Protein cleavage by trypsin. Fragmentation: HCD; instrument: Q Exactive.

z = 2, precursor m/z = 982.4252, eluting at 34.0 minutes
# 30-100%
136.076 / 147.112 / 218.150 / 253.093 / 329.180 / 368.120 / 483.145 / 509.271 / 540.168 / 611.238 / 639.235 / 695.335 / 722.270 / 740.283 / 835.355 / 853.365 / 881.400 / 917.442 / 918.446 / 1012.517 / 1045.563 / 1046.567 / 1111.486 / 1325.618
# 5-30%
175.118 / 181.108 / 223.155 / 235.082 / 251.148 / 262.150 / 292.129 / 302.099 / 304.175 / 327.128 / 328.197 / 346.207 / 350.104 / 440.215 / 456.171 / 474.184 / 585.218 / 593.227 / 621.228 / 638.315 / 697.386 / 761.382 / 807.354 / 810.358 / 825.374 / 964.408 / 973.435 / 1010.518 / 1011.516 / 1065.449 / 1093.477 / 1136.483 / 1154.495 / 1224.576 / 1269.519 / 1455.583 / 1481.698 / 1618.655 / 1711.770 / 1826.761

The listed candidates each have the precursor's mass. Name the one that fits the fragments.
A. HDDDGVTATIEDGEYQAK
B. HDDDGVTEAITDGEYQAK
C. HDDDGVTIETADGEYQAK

Choice C, HDDDGVTIETADGEYQAK. Matches (b and y ions) = 22 for A, 22 for B and 24 for C.

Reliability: 99%
Matched peaks:
* 136.076 = imm Y
* 147.112 = y1
* 218.150 = y2
* 235.082 = b2-H2O
* 253.093 = b2
* 292.129 = int. YQ
* 302.099 = int. DGE
* 328.197 = y3-H2O
* 329.180 = y3-NH3
* 346.207 = y3
* 350.104 = b3-H2O
* 368.120 = b3
* 483.145 = b4
* 509.271 = y4
* 540.168 = b5
* 611.238 = a6
* 621.228 = b6-H2O
* 638.315 = y5
* 639.235 = b6
* 695.335 = y6
* 722.270 = b7-H2O
* 740.283 = b7
* 810.358 = y7
* 825.374 = a8
* 835.355 = b8-H2O
* 853.365 = b8
* 881.400 = y8
* 964.408 = b9-H2O
* 1065.449 = b10-H2O
* 1093.477 = y10-H2O
* 1111.486 = y10
* 1136.483 = b11-H2O
* 1154.495 = b11
* 1224.576 = y11
* 1269.519 = b12
* 1325.618 = y12
* 1455.583 = b14
* 1481.698 = y14
* 1618.655 = b15
* 1711.770 = y16